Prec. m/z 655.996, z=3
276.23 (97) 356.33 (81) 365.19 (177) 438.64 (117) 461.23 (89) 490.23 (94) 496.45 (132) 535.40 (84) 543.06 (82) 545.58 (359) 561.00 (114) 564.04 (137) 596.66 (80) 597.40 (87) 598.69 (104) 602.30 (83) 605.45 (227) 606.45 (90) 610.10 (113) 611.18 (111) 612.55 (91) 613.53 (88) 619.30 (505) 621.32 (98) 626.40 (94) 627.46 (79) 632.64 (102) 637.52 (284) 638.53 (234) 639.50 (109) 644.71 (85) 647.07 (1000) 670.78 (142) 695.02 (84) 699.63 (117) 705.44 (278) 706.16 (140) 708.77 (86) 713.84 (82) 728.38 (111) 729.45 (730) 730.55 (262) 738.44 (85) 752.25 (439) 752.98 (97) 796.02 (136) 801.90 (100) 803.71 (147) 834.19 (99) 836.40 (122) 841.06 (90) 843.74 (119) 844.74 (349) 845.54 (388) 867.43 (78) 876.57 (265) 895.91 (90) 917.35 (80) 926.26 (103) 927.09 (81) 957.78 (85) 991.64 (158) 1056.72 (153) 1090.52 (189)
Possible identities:
- R[Label:13C(6)15N(4)]QQIYYEVFPFEGNR[Label:13C(6)15N(4)] - 0.99
Backbone bonds with an ion: 6 of 14; Source protein: Haloacid dehalogenase-like hydrolase (NWMN_2054, A0A0H3K9Q4); Organism: Staphylococcus aureus; Precursor neutral mass: 1964.966 Da; Stretches of unproven order: R1-Q2, Q3-Y5, Y6-E7, P10-E12, G13-R15
Peak identities: 356.33 y3, 496.45 b7²⁺, 545.58 b8²⁺, 619.30 b9²⁺, 699.63 b5, 729.45 y6, 730.55 y6+i, 836.40 y13²⁺, 845.54 b6-NH3, 876.57 y7, 991.64 b7, 1090.52 b8

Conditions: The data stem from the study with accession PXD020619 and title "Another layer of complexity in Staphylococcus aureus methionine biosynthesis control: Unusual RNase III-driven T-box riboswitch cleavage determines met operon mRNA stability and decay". The analysed material came from Staphylococcus aureus subsp. aureus str. Newman. For digestion, trypsin was used. Fragmentation = CID. Low-resolution MS/MS; allow 0.5 m/z on fragment masses.